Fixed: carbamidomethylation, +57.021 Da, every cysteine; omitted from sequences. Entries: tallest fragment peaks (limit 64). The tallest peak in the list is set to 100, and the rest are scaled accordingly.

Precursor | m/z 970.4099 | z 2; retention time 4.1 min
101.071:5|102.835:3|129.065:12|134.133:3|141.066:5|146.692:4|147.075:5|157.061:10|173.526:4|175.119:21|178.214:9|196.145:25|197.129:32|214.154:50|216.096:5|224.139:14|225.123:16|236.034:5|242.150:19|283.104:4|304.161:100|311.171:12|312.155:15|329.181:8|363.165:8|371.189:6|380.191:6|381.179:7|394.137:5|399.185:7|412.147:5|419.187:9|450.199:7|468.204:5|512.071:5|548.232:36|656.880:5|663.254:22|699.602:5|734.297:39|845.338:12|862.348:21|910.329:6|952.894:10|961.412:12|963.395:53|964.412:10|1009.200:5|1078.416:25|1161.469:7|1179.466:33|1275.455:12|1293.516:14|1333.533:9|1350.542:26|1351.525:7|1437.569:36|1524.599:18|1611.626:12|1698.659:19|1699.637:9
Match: QLSSSSGNTDTQADEDER, probability 99%
Modifications: none
Molecular formula: C73H118N24O38
Mass error: +0.7 ppm
Intensity explained: 73%
Bond coverage: 16 of 17
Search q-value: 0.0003
Interpreted peaks: a1 = 101.071, y1 = 175.119, a2 = 214.154, int NT = 216.096, b2-H2O = 224.139, b2-NH3 = 225.123, b2 = 242.150, y2 = 304.161, b3-H2O = 311.171, b3-NH3 = 312.155, b3 = 329.181, b4-NH3 = 399.185, y3 = 419.187, y4 = 548.232, y5 = 663.254, y6 = 734.297, y7-NH3 = 845.338, y7 = 862.348, p-H2O^2 = 961.412, y8 = 963.395, y9 = 1078.416, y10-H2O = 1161.469, y10 = 1179.466, y11 = 1293.516, y12-NH3 = 1333.533, y12 = 1350.542, y13 = 1437.569, y14 = 1524.599, y15 = 1611.626, y16 = 1698.659

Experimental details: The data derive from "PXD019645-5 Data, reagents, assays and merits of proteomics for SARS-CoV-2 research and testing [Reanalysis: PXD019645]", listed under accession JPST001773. Proteins were digested with trypsin. Mass spectrometer used: Orbitrap Fusion Lumos.